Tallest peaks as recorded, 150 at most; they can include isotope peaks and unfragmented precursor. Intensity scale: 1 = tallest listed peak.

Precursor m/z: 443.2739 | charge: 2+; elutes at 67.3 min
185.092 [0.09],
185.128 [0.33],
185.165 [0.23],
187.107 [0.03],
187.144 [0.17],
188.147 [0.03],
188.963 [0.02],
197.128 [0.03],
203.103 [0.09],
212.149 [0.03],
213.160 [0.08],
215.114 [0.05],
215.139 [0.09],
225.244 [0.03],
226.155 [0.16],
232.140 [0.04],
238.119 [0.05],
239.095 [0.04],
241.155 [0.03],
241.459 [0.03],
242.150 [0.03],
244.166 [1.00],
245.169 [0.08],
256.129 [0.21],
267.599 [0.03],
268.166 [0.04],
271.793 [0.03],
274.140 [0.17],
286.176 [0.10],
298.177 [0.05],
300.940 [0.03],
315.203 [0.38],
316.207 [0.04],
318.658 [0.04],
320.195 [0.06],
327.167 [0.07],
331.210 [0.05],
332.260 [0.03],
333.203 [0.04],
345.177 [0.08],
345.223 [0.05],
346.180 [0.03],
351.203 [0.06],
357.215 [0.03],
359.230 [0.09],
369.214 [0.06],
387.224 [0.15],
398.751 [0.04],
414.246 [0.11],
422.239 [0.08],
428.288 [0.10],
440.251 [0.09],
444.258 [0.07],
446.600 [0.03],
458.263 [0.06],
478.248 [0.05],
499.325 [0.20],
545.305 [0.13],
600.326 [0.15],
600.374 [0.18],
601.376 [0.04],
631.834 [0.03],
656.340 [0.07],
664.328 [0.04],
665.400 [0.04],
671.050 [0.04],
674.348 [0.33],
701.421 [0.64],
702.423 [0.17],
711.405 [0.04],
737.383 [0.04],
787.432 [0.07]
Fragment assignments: 185.092 -> int(TT-H2O), 185.128 -> b_2, 187.144 -> int(IT-CO), 188.147 -> int(IT-CO) iso1, 197.128 -> int(IT-H2O), 203.103 -> int(TT), 215.139 -> int(IT), 226.155 -> y_2-H2O, 244.166 -> y_2, 245.169 -> y_2 iso1, 256.129 -> int(TTA-H2O), 268.166 -> b_3-H2O, 274.140 -> int(TTA), 286.176 -> b_3, 298.177 -> y_3-NH3, 315.203 -> y_3, 316.207 -> y_3 iso1, 357.215 -> int(TAIA), 359.230 -> a_4, 369.214 -> b_4-H2O, 387.224 -> b_4, 398.751 -> y_8-H2O(2+), 428.288 -> y_4, 440.251 -> b_5-H2O, 458.263 -> b_5, 499.325 -> y_5, 600.374 -> y_6, 601.376 -> y_6 iso1, 701.421 -> y_7, 702.423 -> y_7 iso1
Likeliest peptide: AITTAIAPK (0.99)
Elemental formula: C40H72N10O12; Calculated monoisotopic mass: 884.5331 Da; Precursor error: +0.1 ppm; Intensity explained: 65%; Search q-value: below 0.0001; Protein: Chlorosome envelope protein F (csmF, O68986); Organism: Chlorobaculum tepidum; Precursor neutral mass: 884.533 Da

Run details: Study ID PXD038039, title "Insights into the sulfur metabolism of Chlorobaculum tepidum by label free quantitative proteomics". The analysed material came from Chlorobaculum tepidum TLS. Sample details: material: whole cell lysate; time: 40 hours post incubation. The peptides come from proteins digested with trypsin. Frag. method: HCD.